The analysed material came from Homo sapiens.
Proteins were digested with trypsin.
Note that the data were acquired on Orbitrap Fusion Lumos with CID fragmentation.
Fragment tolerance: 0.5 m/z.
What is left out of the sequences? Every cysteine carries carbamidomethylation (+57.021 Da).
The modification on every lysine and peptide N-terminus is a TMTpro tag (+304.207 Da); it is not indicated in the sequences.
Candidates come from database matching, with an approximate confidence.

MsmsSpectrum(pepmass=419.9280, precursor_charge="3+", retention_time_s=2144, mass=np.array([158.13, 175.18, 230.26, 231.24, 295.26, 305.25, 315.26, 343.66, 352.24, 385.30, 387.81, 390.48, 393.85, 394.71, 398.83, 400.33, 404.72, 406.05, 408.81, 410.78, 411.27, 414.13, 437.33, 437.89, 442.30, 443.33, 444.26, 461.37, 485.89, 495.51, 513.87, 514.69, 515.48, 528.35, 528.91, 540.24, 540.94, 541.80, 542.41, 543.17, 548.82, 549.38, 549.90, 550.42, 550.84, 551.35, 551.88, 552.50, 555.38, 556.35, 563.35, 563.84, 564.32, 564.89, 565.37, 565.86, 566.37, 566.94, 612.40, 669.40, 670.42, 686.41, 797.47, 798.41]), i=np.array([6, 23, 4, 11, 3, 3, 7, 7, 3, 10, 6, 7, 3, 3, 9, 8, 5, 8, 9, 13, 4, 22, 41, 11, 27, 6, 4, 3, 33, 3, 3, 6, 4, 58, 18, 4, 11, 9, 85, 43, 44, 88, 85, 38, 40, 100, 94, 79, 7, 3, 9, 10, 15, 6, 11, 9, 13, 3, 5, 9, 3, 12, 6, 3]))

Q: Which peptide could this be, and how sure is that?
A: RQGGLGPIR (confidence 0.99)

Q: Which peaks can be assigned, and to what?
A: 175.18 (y1), 385.30 (y3), 442.30 (y4), 555.38 (y5), 612.40 (y6), 669.40 (y7), 797.47 (y8), 461.37 (b1), 231.24 (b1++), 352.24 (b4++), 408.81 (b5++), 437.33 (b6++), 485.89 (b7++), 542.41 (b8++), 158.13 (y1-NH3), 414.13 (parent-H2O+++), 443.33 (y4 M+1), 556.35 (y5 M+1), 670.42 (y7 M+1), 798.41 (y8 M+1)

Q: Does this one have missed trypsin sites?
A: Yes; the enzyme missed 1, after R1.

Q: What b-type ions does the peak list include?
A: b1, b4, b5, b6, b7 and b8.